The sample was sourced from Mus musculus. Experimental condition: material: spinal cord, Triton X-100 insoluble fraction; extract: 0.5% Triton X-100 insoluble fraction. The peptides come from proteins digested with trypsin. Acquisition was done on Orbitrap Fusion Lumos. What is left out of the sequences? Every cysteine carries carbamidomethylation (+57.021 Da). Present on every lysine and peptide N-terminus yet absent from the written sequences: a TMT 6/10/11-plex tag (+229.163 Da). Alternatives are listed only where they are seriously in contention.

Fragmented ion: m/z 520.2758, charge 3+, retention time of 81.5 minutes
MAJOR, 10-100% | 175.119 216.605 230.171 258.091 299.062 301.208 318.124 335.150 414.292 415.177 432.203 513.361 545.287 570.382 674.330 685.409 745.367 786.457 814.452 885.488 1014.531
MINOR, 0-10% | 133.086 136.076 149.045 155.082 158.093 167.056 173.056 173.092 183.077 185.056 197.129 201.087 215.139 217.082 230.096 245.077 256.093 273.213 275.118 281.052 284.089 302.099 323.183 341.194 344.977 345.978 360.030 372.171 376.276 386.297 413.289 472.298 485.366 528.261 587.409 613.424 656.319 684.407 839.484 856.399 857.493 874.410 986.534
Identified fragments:
175.12 → y1 +R
335.15 → y2 +C
432.20 → y3 +P
216.61 → y3^2+
545.29 → y4 +L
674.33 → y5 +E
745.37 → y6 +A
874.41 → y7 +E
301.21 → b1 +A
414.29 → b2 +L
513.36 → b3 +V
570.38 → b4 +G
685.41 → b5 +D
814.45 → b6 +E
885.49 → b7 +A
1014.53 → b8 +E
158.09 → y1-17
318.12 → y2-17
415.18 → y3-17
528.26 → y4-17
656.32 → y5-18
856.40 → y7-18
273.21 → a1
386.30 → a2
485.37 → a3
786.46 → a6
857.49 → a7
986.53 → a8
173.06 → GD internal
173.09 → EA-28 internal
183.08 → EA-18 internal
201.09 → EA internal
217.08 → DE-28 internal
230.10 → PC-28 internal
245.08 → DE internal
258.09 → PC internal
284.09 → GDE-18 internal
302.10 → GDE internal
230.17 → tag ion
First choice: ALVGDEAELPCR
Estimated probability: 0.99
Formula: C63[13C]4H112N17[15N]O22S | Monoisotopic mass: 1557.8024 Da | Matched intensity: 87% | Bond coverage: 11 of 11 | Source protein: Myelin-oligodendrocyte glycoprotein (Mog, Q61885) | Protein's organism: Mus musculus | Measured neutral mass: 1557.806 Da | Stretches of unproven order: none